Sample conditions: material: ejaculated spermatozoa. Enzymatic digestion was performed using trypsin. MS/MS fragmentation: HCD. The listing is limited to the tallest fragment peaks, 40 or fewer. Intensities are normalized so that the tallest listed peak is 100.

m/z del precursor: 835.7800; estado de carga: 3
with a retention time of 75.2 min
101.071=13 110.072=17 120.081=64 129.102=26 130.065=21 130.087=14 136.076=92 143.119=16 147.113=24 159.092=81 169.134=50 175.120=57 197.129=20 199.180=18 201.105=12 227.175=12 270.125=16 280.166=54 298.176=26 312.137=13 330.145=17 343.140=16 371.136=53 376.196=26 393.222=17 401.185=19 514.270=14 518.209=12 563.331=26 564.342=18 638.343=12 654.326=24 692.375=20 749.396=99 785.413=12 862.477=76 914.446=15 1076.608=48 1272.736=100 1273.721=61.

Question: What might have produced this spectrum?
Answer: (+42.01)-WTAISALEYGVPVTLIGEAVFAR 90%

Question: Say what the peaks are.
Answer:
mz,ion
175.12,y1
393.22,y3
563.33,y5
692.38,y6
749.40,y7
862.48,y8
1076.61,y10
1272.74,y12
330.15,b2
401.19,b3
514.27,b4
785.41,b7
376.20,y3-NH3
312.14,b2-H2O
654.33,b6-H2O
201.11,a1
169.13,VP-CO internal
197.13,VP internal
199.18,LI-CO internal
227.18,LI internal
280.17,PVT-H2O internal
298.18,PVT internal
120.08,Imm-F
136.08,Imm-Y
159.09,Imm-W